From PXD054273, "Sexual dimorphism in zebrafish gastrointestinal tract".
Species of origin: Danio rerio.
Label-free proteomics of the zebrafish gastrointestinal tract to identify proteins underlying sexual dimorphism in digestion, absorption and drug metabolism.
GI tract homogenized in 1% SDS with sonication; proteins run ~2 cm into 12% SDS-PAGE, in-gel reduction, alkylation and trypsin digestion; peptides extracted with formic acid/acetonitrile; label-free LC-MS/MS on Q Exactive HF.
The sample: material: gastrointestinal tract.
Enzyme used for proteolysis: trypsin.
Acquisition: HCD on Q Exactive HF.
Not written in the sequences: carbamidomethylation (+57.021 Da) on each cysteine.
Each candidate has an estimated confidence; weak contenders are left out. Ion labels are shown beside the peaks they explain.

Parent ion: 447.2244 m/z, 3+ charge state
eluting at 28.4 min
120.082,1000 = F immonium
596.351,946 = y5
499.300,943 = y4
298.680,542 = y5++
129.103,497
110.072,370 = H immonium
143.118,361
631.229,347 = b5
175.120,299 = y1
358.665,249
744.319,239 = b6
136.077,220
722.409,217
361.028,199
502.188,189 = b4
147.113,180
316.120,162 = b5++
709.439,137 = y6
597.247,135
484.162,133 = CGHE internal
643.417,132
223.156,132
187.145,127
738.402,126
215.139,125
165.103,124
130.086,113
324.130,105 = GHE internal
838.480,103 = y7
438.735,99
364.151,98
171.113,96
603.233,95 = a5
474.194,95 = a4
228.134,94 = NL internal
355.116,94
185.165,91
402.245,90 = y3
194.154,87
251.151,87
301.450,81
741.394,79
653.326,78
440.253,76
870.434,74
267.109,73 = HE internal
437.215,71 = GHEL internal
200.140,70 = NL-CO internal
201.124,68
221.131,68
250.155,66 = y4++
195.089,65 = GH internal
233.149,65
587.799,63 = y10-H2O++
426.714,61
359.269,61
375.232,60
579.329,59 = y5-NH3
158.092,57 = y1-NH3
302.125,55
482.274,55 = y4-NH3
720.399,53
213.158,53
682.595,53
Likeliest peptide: FCGHELPPNLR
Estimated confidence: very high
Alternatives: -
PTMs: only the fixed ones; Formula: C59H90N18O16S; Calculated mass: 1338.6503 Da; Share of listed intensity explained: 59%; Cleavages seen: 6 of 10; Organism: Danio rerio; Order taken from the database: F1-H4, N9-L10